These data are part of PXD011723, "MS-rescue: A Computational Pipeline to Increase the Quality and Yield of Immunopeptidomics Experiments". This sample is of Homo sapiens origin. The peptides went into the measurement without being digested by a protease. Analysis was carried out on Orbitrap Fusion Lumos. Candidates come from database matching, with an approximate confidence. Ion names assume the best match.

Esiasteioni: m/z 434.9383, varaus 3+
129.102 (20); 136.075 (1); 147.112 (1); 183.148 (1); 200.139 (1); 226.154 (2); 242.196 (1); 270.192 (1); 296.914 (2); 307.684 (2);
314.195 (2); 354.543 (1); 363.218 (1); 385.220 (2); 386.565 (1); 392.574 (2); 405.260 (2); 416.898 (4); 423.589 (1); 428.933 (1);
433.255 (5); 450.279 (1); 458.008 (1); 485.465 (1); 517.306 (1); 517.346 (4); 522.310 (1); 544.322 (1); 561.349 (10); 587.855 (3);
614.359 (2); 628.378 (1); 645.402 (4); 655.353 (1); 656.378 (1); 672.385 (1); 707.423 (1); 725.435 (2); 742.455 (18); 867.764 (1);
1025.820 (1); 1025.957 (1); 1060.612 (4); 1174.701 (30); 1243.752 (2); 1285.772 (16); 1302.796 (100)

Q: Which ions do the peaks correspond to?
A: 147.11 is y1 +K, 517.35 is y4 +TRL, 645.40 is y5 +Q, 742.46 is y6 +P, 517.31 is y8(2+) +YK, 270.19 is b2 +RI, 433.26 is b3 +Y, 561.35 is b4 +K, 522.31 is b8(2+), 129.10 is y1-18, 200.14 is y3-17(2+), 628.38 is y5-17, 725.44 is y6-17, 363.22 is y6-17(2+), 544.32 is b4-17, 385.22 is b6-17(2+), 242.20 is a2, 405.26 is a3, 428.93 is p-18(3+), 1302.80 is p, 136.08 is Y immonium

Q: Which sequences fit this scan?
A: RIYKPQTRLK 99%

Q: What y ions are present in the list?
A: y1, y4, y5, y6 and y8.